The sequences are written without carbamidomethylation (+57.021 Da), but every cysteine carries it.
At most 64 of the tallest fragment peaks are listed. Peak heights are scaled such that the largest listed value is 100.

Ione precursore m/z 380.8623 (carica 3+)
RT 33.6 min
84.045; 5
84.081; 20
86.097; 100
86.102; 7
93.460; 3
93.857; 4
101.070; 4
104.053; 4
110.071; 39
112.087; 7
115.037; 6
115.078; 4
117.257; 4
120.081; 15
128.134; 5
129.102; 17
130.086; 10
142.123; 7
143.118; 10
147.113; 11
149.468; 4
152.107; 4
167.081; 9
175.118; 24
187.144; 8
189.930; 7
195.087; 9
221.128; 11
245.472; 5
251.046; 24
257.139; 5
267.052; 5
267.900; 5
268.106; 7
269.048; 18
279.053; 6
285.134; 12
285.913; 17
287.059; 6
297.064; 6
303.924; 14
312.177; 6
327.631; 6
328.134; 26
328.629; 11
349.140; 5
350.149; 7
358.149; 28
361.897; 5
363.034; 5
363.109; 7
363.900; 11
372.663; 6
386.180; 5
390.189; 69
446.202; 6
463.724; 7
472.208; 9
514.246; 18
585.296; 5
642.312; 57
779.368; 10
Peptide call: LTFHGICHR [very strong, 99%]
Modifications: only the fixed ones
Precursor mass error: -0.7 ppm
Explained intensity: 51%
Cleavages seen: 8 of 8
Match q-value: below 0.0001
Protein match: Fur family transcriptional regulator Fur (BATR1942_10045, A0ABM5LYH8)
Organism: Bacillus atrophaeus
Measured neutral mass: 1139.565 Da
Identified fragments: 86.097 immonium L/I, 110.071 immonium H, 112.087 immonium R-NH3, 120.081 immonium F, 175.118 y1+, 187.144 a2+, 195.087 int. HG, 257.139 int. FH-CO, 285.134 int. FH, 312.177 y2+, 386.180 int. TFH, 390.189 y6++, 463.724 y7++, 472.208 y3+, 514.246 y8++, 585.296 y4+, 642.312 y5+, 779.368 y6+

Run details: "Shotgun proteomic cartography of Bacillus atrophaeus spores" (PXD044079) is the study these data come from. Derived from Bacillus atrophaeus ATCC 9372. Conditions of this sample: strain: ATCC 9372; material: spores; extract: SDS-PAGE single band, trypsin digest. Digestion was done with trypsin. Data were collected on Q Exactive HF.